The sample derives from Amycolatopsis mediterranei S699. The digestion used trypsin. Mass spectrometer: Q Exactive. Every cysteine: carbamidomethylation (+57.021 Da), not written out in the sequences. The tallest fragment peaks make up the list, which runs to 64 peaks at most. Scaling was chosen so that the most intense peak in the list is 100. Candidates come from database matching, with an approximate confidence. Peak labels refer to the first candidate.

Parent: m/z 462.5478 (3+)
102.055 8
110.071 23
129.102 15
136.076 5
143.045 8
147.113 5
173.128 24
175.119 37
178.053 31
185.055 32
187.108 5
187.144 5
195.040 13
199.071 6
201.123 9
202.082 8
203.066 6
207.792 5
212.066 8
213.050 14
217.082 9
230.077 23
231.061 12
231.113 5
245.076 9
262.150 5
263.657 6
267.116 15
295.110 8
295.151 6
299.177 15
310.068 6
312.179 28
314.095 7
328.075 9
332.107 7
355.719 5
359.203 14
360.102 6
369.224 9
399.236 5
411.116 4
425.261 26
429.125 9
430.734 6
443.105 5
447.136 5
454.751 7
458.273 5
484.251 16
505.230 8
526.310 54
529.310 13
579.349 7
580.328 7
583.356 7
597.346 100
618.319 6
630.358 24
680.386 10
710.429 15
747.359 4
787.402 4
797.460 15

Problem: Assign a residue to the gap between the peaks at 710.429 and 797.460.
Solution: The gap equals 87.031 and corresponds to serine (S), which has a residue mass of 87.032.

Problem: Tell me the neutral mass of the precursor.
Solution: Applying (m/z − 1.00728) × 3 yields 1384.622 Da.

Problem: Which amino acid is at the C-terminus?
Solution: Arginine (R)

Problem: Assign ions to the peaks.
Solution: 175.12: y1 +R, 312.18: y2 +H, 425.26: y3 +I, 526.31: y4 +T, 263.66: y4++, 597.35: y5 +A, 299.18: y5++, 710.43: y6 +I, 355.72: y6++, 797.46: y7 +S, 399.24: y7++, 230.08: b2 +DN, 295.15: y2-NH3, 454.75: y8-H2O++, 212.07: b2-H2O, 213.05: b2-NH3, 328.08: b3-NH3, 443.11: b4-NH3, 202.08: a2, 173.13: SI-CO internal, 199.07: ES-H2O internal, 201.12: SI internal, 203.07: DD-CO internal, 217.08: ES internal, 231.06: DD internal, 245.08: DE internal, 314.10: DES-H2O internal, 332.11: DES internal, 360.10: DDE internal, 447.14: DDES internal, 102.06: immonium E, 110.07: immonium H

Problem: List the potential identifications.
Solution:
1. DNDDESIATIHR (0.99)

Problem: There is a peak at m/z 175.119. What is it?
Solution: Peak at m/z 175.119, assigned y1: the last residue (R), charge 1+.

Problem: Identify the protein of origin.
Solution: Aldo/keto reductase (RAM_04545, A0A9R0U6A4), residues 29 to 40.

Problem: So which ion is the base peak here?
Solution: m/z 597.346 = y5; the last 5 residues (ATIHR), charge 1+.